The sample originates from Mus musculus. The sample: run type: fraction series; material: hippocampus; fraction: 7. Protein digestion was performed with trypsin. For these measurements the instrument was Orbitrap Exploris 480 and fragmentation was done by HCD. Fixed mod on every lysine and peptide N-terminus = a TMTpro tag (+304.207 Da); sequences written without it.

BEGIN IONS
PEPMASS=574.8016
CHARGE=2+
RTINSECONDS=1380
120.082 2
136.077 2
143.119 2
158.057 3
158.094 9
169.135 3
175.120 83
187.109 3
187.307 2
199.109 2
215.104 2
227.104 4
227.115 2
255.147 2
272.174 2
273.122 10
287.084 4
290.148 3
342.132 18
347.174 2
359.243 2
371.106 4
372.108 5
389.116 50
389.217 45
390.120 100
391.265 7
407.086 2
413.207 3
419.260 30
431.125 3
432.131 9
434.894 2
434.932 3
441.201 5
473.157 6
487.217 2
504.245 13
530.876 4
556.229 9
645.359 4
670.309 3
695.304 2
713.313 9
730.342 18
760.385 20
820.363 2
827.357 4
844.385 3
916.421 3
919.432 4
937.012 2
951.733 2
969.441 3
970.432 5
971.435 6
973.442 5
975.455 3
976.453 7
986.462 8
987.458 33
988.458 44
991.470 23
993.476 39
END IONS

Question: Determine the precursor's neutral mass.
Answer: Subtract 1.00728 from the m/z and multiply the result by 2: 1147.589 Da.

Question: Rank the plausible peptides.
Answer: NPEDVDR (prob. 95%)

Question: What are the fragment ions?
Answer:
| m/z | ion |
|---|---|
| 175.120 | y_1 |
| 290.148 | y_2 |
| 389.217 | y_3 |
| 504.245 | y_4 |
| 730.342 | y_6 |
| 419.260 | b_1 |
| 645.359 | b_3 |
| 760.385 | b_4 |
| 158.094 | y_1-NH3 |
| 273.122 | y_2-NH3 |
| 487.217 | y_4-NH3 |
| 713.313 | y_6-NH3 |
| 391.265 | a_1 |
| 342.132 | int. PED |
| 441.201 | int. PEDV |
| 556.229 | int. PEDVD |